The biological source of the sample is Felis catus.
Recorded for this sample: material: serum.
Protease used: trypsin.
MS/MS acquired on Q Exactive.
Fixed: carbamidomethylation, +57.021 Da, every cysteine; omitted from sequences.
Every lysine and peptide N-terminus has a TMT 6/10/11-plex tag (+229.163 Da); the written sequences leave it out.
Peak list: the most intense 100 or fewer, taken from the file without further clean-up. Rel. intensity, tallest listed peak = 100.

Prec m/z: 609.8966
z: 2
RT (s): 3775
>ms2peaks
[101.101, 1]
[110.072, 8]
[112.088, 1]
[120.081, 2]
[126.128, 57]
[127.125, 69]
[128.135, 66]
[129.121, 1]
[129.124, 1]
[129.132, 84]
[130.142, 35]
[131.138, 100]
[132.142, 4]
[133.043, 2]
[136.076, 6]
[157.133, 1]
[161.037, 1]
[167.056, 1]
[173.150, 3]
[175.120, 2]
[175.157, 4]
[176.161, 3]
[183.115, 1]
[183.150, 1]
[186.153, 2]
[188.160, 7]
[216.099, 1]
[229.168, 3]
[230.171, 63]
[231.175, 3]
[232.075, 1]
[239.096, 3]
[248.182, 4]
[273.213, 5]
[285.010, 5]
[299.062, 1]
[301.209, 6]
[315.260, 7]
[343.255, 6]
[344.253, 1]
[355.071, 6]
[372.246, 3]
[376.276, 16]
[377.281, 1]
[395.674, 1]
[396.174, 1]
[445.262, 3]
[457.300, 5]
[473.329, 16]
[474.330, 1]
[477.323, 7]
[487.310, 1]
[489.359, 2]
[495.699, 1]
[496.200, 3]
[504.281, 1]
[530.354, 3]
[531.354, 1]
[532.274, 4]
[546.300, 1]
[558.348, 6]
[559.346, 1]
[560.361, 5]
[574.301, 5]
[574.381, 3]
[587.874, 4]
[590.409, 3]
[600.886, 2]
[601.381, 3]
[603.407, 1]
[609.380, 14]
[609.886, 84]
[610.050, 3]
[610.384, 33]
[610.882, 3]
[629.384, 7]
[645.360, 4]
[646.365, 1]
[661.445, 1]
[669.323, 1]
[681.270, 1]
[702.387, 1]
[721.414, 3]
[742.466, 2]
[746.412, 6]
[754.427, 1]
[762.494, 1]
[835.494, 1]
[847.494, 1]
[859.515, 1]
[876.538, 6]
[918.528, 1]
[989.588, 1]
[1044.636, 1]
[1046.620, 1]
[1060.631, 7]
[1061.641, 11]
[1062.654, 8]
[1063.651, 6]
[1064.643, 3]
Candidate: INTAITK
Conf.: 98%
Mods: only the fixed ones
Intensity explained: 63%
Backbone bonds with an ion: 6 of 6
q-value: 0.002
Source protein: Complement C5 (C5, A0ABI7X0N2)
Position in protein: 1165-1171
Species: Felis catus
Precursor neutral mass: 1217.779 Da
Assigned peaks: 376.276 -> y1, 477.323 -> y2, 590.409 -> y3, 661.445 -> y4, 762.494 -> y5, 876.538 -> y6, 343.255 -> b1, 457.300 -> b2, 558.348 -> b3, 629.384 -> b4, 742.466 -> b5, 859.515 -> y6-NH3, 315.260 -> a1, 530.354 -> a3, 600.886 -> parent-H2O++, 601.381 -> parent-NH3++, 230.171 -> intact tag, 126.128 -> reporter, 127.125 -> reporter, 128.135 -> reporter, 129.132 -> reporter, 130.142 -> reporter, 131.138 -> reporter, 132.142 -> reporter isotope, 231.175 -> intact tag isotope, 377.281 -> y1 isotope, 531.354 -> a3 isotope, 559.346 -> b3 isotope
Apparently also in the isolation window: AACLTPK (2+), giving 372.246 -> b2, 473.329 -> y2, 532.274 -> b3, 574.381 -> y3, 645.360 -> b4, 746.412 -> b5, 847.494 -> y5, 918.528 -> y6